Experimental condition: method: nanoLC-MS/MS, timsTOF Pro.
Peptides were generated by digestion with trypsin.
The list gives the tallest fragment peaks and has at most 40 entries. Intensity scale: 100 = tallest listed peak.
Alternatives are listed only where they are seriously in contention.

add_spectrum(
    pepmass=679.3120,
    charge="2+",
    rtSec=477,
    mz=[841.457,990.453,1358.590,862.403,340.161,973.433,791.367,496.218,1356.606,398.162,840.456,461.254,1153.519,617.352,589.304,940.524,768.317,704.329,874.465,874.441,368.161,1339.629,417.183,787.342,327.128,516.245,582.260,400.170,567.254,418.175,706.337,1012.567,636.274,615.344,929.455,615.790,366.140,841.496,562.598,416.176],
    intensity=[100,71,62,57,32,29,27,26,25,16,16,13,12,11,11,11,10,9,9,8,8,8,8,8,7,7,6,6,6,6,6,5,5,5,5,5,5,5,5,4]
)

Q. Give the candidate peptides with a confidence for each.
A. (+57.02)-FYQASDQWQK [0.85] or another sequence or form [0.15]

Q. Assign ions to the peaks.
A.
ion	m/z
a2+	340.161
b2+	368.161
y3+	461.254
b3+	496.218
b4+	567.254
y4+	589.304
b5-H2O+	636.274
y5+	704.329
y6+	791.367
y7+	862.403
y8-NH3+	973.433
y8+	990.453
y9+	1153.519

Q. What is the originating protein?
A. Intraflagellar transport protein 140 homolog (Ift140, E9PY46), residues 879 to 888 (not unique: other genes encoding it, 1).